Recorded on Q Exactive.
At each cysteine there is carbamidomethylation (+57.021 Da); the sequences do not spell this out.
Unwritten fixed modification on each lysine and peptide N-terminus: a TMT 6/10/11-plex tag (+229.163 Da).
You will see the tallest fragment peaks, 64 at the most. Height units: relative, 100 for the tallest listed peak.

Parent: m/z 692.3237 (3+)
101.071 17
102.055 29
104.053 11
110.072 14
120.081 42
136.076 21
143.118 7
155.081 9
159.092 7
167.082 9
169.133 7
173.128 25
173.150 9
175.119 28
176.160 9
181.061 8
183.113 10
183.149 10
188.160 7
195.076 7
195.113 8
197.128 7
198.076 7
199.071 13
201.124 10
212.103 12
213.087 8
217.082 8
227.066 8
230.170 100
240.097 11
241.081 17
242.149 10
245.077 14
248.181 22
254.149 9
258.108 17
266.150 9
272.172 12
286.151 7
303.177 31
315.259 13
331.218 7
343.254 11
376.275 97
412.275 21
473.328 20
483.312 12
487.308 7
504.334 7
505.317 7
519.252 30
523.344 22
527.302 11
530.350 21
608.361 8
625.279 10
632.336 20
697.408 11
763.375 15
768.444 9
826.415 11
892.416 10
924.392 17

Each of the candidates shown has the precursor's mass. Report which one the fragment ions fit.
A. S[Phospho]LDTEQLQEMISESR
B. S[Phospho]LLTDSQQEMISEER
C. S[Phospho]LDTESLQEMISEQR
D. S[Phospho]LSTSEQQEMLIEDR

S[Phospho]LDTESLQEMISEQR, listed as C. Matched fragment ions of the b and y series: 2 for A, 1 for B, 7 for C and 1 for D.

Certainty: 0.95
Explained peaks: cleaved tag = 230.17 | y2 = 303.18 | y4 = 519.25 | imm. E = 102.06 | y1 = 175.12 | b2-H3PO4 = 412.28 | y5 = 632.34 | imm. Q = 101.07 | b6-H2O = 924.39 | y6 = 763.38 | b3-H3PO4 = 527.30 | imm. M = 104.05 | b3 = 625.28 | y7 = 892.42 | y2-NH3 = 286.15